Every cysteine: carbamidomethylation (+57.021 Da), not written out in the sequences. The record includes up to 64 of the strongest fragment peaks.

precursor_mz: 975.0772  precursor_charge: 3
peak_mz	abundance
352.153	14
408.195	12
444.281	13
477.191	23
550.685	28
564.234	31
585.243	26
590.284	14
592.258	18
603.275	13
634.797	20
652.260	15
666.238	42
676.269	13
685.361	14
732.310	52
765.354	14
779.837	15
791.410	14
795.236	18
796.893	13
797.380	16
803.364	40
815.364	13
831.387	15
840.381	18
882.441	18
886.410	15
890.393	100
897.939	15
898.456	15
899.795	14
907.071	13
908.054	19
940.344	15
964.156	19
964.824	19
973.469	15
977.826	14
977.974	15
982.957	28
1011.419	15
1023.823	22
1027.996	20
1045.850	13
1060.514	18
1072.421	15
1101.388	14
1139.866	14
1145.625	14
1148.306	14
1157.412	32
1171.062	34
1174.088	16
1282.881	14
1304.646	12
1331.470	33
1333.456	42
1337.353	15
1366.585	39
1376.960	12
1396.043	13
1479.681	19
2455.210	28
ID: [Delta:H(2)C(2)]-ASPTSDFASPTYDLISSGCCQDETCK (0.40); alternatively none of these (0.60)
Measured neutral mass: 2922.210 Da
Fragment annotation:
890.393,b9
732.310,b7
666.238,y11++
803.364,b8
1366.585,b13
1331.470,y11
1157.412,y9
550.685,y8++
585.243,b6
1479.681,b14
940.344,y7
652.260,y5
590.284,PTYDL internal
408.195,y3

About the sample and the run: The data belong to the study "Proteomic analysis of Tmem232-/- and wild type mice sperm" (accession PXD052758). The sample was taken from Mus musculus. Experimental condition: material: sperm from caudal epididymis; time: 8 weeks old; multiplexed genotypes: Tmem232 knockout and wild type. Peptides were produced with trypsin as the protease. Source instrument: timsTOF Pro. Note that fragments of known charge are reported as if singly charged.